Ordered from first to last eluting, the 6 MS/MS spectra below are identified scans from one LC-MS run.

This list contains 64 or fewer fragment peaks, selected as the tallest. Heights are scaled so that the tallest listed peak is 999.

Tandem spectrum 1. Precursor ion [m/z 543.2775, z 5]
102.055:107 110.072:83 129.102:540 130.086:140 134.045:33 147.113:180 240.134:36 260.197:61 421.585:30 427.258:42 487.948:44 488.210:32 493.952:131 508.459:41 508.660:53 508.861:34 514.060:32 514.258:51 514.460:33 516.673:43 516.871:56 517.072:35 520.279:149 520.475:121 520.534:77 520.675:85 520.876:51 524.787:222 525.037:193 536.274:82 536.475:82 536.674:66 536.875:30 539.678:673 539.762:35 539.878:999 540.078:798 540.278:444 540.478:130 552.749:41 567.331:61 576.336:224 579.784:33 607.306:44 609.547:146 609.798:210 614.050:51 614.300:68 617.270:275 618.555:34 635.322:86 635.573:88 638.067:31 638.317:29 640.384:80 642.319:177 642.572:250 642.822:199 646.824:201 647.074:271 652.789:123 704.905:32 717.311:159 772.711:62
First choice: DRSEEERTTEAEKNERVQKHLK (0.90)
PTMs: none; Precursor mass error: -2.8 ppm; Bond coverage: 9 of 21; Protein's organism: Homo sapiens; Order taken from the database: D1-E4, E5-T9, N14-K19
Identified fragments:
102.055 → E immonium
110.072 → H immonium
129.102 → y1-H2O
130.086 → y1-NH3
147.113 → y1
260.197 → y2
427.258 → y10+++
488.210 → b4
493.952 → y12+++
539.678 → prec-H2O^5
539.878 → prec-NH3^5
540.078 → prec-NH3^5 13C
540.278 → prec-NH3^5 13C2
540.478 → prec-NH3^5 13C3
552.749 → b9++
567.331 → y9-H2O++
576.336 → y9++
617.270 → b10++
640.384 → y10++
652.789 → b11++
704.905 → y11++
717.311 → b12++
772.711 → b19+++

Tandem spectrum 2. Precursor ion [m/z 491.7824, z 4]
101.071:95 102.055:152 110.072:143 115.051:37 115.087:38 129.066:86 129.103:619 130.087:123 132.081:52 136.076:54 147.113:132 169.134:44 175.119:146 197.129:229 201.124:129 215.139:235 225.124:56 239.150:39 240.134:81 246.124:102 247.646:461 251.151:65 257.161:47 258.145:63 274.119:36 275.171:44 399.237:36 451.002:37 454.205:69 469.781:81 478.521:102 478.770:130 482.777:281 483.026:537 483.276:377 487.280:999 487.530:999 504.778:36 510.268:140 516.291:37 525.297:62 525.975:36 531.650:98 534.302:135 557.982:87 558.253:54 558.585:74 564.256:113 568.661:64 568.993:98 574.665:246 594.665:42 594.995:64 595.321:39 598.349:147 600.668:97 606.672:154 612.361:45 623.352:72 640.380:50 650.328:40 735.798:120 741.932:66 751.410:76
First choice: EIERLQKEIERHKQK (0.99)
PTMs: none; Precursor mass error: +2.1 ppm; Bond coverage: 8 of 14; Protein's organism: Homo sapiens; Order taken from the database: R4-Q6, I9-K13
Identified fragments:
101.071 → Q immonium
102.055 → a1
110.072 → H immonium
129.103 → y1-H2O
130.087 → y1-NH3
147.113 → y1
215.139 → a2
225.124 → b2-H2O
257.161 → y2-H2O
258.145 → y2-NH3
275.171 → y2
399.237 → y9+++
469.781 → y7++
487.280 → prec-H2O++++
487.530 → prec-NH3++++
504.778 → b8-H2O++
510.268 → b4-H2O
525.297 → y8-H2O++
531.650 → y12+++
534.302 → y8++
574.665 → y13+++
598.349 → y9++
606.672 → b14+++
612.361 → y14+++
623.352 → b5-H2O
751.410 → b6-H2O

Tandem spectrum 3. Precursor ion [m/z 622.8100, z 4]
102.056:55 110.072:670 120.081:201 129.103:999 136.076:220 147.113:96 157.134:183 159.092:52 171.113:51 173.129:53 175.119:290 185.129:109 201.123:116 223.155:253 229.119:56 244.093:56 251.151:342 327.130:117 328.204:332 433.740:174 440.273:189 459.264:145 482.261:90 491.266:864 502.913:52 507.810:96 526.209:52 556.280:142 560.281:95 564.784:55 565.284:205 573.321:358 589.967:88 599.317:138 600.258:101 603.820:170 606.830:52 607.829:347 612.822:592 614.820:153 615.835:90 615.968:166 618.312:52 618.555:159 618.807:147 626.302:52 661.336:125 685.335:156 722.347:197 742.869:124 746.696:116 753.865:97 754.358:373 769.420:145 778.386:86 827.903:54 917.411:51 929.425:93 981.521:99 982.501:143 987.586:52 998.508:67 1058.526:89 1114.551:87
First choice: HLNEIDLFHC[+57.0215]IDPNDSKHKR (0.90)
PTMs: carbamidomethylation on C10; Precursor mass error: +1.3 ppm; Bond coverage: 8 of 19; Protein's organism: Homo sapiens; Order taken from the database: H1-L2, N3-D6, L7-F8, C10-D12, P13-D15, S16-K17, H18-K19
Identified fragments:
102.056 → E immonium
110.072 → H immonium
120.081 → F immonium
175.119 → y1
201.123 → internal ID-CO
223.155 → a2
229.119 → internal ID
244.093 → internal NE
251.151 → b2
327.130 → internal DPN
328.204 → y5++
440.273 → y3
482.261 → y8-H2O++
491.266 → y8++
502.913 → y12+++
526.209 → internal HC[+57.0215]ID
560.281 → b9++
618.312 → prec-H2O++++
618.555 → prec-NH3++++
618.807 → prec-NH3++++ 13C
685.335 → y11++
722.347 → b6
746.696 → y18+++
753.865 → y12++
754.358 → b12++
917.411 → b15++
981.521 → y8
982.501 → b8

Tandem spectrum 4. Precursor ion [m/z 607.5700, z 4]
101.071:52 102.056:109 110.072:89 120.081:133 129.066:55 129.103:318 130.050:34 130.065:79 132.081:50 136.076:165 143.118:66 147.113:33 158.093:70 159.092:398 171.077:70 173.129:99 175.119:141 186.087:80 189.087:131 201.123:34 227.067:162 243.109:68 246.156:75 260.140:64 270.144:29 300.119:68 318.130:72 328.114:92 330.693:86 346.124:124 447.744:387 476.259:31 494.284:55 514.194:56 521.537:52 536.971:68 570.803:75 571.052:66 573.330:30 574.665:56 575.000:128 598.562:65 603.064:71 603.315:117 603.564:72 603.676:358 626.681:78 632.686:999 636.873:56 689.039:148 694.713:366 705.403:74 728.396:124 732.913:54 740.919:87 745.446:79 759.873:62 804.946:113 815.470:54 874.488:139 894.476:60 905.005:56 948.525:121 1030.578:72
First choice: [+42.0106]-SDTWSSIQAHKKQLDSLRER (0.90)
PTMs: acetylation on the N-terminus; Precursor mass error: +8.5 ppm; Bond coverage: 12 of 19; Protein's organism: Homo sapiens; Order taken from the database: K11-D15, S16-E19
Identified fragments:
101.071 → Q immonium
102.056 → a1
110.072 → H immonium
130.050 → b1
158.093 → y1-NH3
159.092 → W immonium
173.129 → internal SI-CO
175.119 → y1
201.123 → internal SI
227.067 → b2-H2O
318.130 → a3
328.114 → b3-H2O
330.693 → y5++
346.124 → b3
494.284 → y12+++
514.194 → b4-H2O
536.971 → y13+++
574.665 → y14+++
603.064 → prec-H2O++++
603.315 → prec-NH3++++
603.564 → prec-NH3++++ 13C
603.676 → y15+++
632.686 → y16+++
636.873 → y10++
694.713 → y17+++
705.403 → y11++
728.396 → y18+++
740.919 → y12++
804.946 → y13++
905.005 → y15++
948.525 → y16++

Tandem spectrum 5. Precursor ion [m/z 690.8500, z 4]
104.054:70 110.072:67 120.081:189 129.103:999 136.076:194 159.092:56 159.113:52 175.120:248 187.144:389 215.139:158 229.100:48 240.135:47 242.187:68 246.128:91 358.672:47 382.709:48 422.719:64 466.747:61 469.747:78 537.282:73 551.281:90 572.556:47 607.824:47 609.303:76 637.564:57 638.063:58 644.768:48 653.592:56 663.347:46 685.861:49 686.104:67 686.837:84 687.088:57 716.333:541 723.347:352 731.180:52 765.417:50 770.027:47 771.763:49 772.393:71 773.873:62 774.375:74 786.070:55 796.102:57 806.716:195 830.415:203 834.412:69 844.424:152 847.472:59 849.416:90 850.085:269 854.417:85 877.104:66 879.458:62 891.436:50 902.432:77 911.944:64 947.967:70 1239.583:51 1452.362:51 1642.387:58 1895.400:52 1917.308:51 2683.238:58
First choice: TLKIC[+57.0215]ANHYITPMMELKPNAGSDR (0.90)
PTMs: carbamidomethylation on C5; Precursor mass error: +5.5 ppm; Bond coverage: 11 of 23; Protein's organism: Homo sapiens; Order taken from the database: T1-L2, I4-H8, P12-M13, M14-E15, P18-D23
Identified fragments:
104.054 → M immonium
110.072 → H immonium
136.076 → Y immonium
175.120 → y1
187.144 → a2
215.139 → b2
229.100 → internal PM
242.187 → internal LK
358.672 → y7++
422.719 → y8++
469.747 → b8++
551.281 → b9++
607.824 → b10++
609.303 → y11++
716.333 → y7
723.347 → y13++
772.393 → b13++
773.873 → y14++
774.375 → y14++ 13C
806.716 → y21+++
830.415 → y15++
844.424 → y8
849.416 → y22+++
902.432 → b15++
911.944 → y16++

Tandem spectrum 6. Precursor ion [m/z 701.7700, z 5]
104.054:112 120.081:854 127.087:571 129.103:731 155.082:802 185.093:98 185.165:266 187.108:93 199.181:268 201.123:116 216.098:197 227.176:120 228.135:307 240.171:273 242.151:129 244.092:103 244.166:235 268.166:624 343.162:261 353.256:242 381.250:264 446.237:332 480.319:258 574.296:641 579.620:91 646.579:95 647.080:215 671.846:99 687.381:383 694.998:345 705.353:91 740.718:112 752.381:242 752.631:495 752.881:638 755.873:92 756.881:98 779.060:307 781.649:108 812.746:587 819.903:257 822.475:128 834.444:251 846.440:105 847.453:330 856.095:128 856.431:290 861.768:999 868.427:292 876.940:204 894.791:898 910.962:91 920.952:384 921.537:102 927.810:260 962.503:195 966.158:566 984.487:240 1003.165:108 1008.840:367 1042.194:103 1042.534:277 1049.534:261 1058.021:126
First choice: GPLLVQDVVFTDEMAHFDRERIPERVVHAK selected as M+1 (0.90)
PTMs: none; Bond coverage: 13 of 29; Protein's organism: Homo sapiens; Order taken from the database: G1-P2, E13-H16, F17-R25, V26-K30
Identified fragments:
104.054 → M immonium
120.081 → F immonium
127.087 → a2
129.103 → y1-H2O
155.082 → b2
199.181 → internal LL-CO
201.123 → y2-NH3
216.098 → internal QD-CO
227.176 → internal LL
228.135 → internal VQ
240.171 → a3
244.092 → internal QD
268.166 → b3
343.162 → internal VQD
353.256 → a4
381.250 → b4
480.319 → b5
740.718 → y18+++
779.060 → y19+++
812.746 → y20+++
822.475 → b8
861.768 → y21+++
868.427 → b16-NH3++
876.940 → b16++
894.791 → y22+++
921.537 → b9
927.810 → y23+++
966.158 → y24+++
984.487 → b25+++
1008.840 → y25+++

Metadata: The sample was sourced from Homo sapiens. The sample: strain: K562; material: cytoplasmic fraction; extract: total protein; method: nanoLC-MS/MS Q Exactive Plus, data-dependent; fraction: unfractionated. Digestion: trypsin. MS/MS fragmentation: HCD.